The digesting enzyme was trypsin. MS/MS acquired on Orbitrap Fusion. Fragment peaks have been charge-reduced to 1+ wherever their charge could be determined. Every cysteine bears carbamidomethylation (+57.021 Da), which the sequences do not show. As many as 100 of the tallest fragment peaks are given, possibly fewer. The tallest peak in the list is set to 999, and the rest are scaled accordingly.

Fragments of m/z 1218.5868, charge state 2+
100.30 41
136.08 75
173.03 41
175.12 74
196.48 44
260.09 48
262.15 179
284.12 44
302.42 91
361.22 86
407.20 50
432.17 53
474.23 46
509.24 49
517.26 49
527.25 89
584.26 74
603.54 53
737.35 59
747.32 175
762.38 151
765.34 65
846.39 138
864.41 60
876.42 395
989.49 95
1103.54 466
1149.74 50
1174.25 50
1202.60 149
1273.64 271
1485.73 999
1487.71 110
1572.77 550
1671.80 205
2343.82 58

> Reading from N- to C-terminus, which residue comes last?
R, that is, arginine.

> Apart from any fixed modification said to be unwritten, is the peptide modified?
Yes, it carries deamidation on N3.

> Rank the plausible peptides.
1) ATN(+0.98)GSLGYVSPDAVNINSNAEVSR (90%)

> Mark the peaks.
1485.73 -> y14; 1572.77 -> y15; 1103.54 -> y10; 876.42 -> y8; 1273.64 -> y12; 1671.80 -> y16; 262.15 -> y2; 747.32 -> b8-H2O; 762.38 -> y7; 1202.60 -> y11; 846.39 -> b9-H2O; 989.49 -> y9; 527.25 -> b6-H2O; 361.22 -> y3; 136.08 -> Y immonium; 175.12 -> y1; 584.26 -> b7-H2O; 765.34 -> b8; 864.41 -> b9; 432.17 -> b5; 407.20 -> int(GYVS); 260.09 -> int(N(+0.98)GS); 284.12 -> int(PDA)

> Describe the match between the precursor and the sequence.
The calculated m/z is 1218.5855, so the error is +1.1 ppm.